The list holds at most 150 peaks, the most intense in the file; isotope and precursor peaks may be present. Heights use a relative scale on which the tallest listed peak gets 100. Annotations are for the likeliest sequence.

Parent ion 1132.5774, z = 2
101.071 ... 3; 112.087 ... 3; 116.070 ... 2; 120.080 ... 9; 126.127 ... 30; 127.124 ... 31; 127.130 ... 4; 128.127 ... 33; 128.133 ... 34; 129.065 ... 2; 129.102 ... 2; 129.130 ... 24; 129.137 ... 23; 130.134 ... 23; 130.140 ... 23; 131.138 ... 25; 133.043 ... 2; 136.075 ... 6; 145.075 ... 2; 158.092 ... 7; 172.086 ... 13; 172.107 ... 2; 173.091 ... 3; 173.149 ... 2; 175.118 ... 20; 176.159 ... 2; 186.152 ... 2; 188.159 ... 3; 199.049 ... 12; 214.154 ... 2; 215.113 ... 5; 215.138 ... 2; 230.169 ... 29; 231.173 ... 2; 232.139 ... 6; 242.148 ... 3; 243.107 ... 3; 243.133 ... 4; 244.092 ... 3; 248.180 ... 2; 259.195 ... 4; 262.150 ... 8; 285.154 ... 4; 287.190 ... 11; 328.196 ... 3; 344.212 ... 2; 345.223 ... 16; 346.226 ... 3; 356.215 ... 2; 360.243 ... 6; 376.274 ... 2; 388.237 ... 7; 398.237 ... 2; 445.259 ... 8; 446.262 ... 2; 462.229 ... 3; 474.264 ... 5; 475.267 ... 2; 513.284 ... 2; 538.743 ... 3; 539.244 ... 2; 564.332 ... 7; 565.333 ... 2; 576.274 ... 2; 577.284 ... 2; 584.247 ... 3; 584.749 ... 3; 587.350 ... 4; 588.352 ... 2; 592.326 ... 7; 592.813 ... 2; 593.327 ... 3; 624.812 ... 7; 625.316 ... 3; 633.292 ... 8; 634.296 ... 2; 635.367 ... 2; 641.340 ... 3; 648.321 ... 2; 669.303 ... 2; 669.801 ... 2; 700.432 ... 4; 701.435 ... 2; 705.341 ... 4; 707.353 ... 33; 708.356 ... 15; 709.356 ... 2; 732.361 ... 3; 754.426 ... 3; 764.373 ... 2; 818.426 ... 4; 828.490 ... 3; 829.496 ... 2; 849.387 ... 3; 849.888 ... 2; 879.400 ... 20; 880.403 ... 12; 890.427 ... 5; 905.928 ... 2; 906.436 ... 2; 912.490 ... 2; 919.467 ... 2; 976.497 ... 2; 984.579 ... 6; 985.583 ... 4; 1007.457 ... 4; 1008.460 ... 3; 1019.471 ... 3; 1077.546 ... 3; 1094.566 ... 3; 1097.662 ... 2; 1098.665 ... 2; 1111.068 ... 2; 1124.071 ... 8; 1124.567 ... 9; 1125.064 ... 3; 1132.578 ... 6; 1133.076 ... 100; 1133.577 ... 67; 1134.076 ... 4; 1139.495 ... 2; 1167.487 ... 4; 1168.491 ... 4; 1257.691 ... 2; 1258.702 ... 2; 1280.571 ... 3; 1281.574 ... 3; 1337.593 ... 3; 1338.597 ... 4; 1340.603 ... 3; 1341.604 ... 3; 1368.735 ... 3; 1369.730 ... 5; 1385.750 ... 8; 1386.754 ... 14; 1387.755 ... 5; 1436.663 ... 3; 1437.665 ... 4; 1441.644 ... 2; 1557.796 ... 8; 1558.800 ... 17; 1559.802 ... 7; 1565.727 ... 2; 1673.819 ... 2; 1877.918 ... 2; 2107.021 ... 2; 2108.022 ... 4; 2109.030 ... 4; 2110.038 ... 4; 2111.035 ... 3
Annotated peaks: 128.133 reporter ion, 128.127 reporter ion, 707.353 b5, 127.124 reporter ion, 126.127 reporter ion, 230.169 intact tag, 131.138 reporter ion, 129.130 reporter ion, 130.134 reporter ion, 130.140 reporter ion, 129.137 reporter ion, 879.400 b7, 175.118 y1, 345.223 y3, 708.356 b5 M+1, 1386.754 y12 M+1, 880.403 b7 M+1, 287.190 b1, 1124.567 parent-17^2+ M+1, 120.080 imm F, 1385.750 y12, 1557.796 y14, 1124.071 parent-17^2+, 445.259 b3, 388.237 b2, 158.092 y1-17, 564.332 a4, 592.326 b4, 1132.578 parent^2+, 360.243 a2, 232.139 y2, 984.579 y9, 474.264 y4, 1387.755 y12 M+2, 1369.730 y12-17 M+1, 215.113 y2-17, 700.432 y6, 1338.597 b11 M+1, 985.583 y9 M+1, 1007.457 b8, 285.154 internal-GVQ, 259.195 a1, 127.130 reporter ion, 1167.487 b9, 243.133 internal-LE, 587.350 y5, 1437.665 b12 M+1, 1168.491 b9 M+1, 1008.460 b8 M+1, 242.148 internal-QL, 1368.735 y12-17, 328.196 y3-17, 828.490 y7, 244.092 internal-DQ, 346.226 y3 M+1, 1436.663 b12, 1337.593 b11, 101.071 imm Q, 1280.571 b10, 1125.064 parent-17^2+ M+2, 112.087 imm R-17, 593.327 b4 M+1, 1281.574 b10 M+1, 1258.702 y11 M+1, 565.333 a4 M+1, 829.496 y7 M+1, 231.173 intact tag M+1, 1098.665 y10 M+1, 764.373 b6, 475.267 y4 M+1, 1139.495 a9, 214.154 internal-QL-28, 215.138 internal-LE-28, 1097.662 y10, 133.043 imm C(cam), 709.356 b5 M+2, 446.262 b3 M+1, 701.435 y6 M+1, 1257.691 y11, 588.352 y5 M+1, 356.215 internal-LLE, 398.237 internal-LGVQ
Proposed peptides:
- [TMT6plex]-GTGFDGDQC[Carbamidomethyl]LGVQLLELGR | very strong
Mods: a TMT 6/10/11-plex tag on the N-terminus and carbamidomethylation on C9 | Theoretical neutral mass: 2263.1470 Da | Precursor error: -3.0 ppm | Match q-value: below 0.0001 | Taxon: Mus musculus | Residues the ladder does not order: none

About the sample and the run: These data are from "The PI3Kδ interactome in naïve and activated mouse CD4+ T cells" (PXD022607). Sample: Mus musculus. Sample conditions: material: CD4+ T cell blasts; extract: streptavidin affinity purification; mixed: p110δ-AviTag vs control pull-down, unstimulated vs TCR-stimulated. Digestion: trypsin. Which instrument and fragmentation? Q Exactive Plus and HCD.